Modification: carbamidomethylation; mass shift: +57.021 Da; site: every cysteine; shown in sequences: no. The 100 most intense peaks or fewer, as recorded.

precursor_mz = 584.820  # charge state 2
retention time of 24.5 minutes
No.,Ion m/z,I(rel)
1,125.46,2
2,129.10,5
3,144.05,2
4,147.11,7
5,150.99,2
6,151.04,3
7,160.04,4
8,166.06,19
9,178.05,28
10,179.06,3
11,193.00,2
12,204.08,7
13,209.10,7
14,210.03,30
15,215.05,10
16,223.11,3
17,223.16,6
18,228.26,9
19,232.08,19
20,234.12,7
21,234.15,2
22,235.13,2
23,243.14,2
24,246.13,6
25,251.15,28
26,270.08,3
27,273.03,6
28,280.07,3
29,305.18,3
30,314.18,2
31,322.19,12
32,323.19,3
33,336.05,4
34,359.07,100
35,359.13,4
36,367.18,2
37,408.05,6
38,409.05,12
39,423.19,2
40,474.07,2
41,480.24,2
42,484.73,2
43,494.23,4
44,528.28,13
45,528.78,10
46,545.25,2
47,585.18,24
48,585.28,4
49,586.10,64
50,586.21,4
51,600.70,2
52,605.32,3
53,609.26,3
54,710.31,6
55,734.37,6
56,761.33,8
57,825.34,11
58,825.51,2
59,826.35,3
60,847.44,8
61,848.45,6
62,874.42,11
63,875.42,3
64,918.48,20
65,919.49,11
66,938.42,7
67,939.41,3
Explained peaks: 147.11 y1 | 234.15 y2 | 305.18 y3 | 605.32 y6 | 734.37 y7 | 847.44 y8 | 918.48 y9 | 528.28 y10²⁺ | 251.15 b2 | 322.19 b3 | 129.10 y1-H2O | 223.16 a2 | 323.19 b3 isotope | 528.78 y10²⁺ isotope | 848.45 y8 isotope | 919.49 y9 isotope
Call: IHAIEATQASK (confidence 99%)
Modifications: none
Formula: C50H85N15O17
Calculated monoisotopic mass: 1167.6248 Da
Bonds covered: 8 of 10
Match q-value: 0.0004
Neutral mass: 1167.625 Da
Stretches of unproven order: A6-Q8

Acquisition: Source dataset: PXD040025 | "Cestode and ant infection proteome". The sample derives from Temnothorax nylanderi. Protease used: trypsin. Peptides were fragmented with HCD and the spectra were recorded on Q Exactive HF.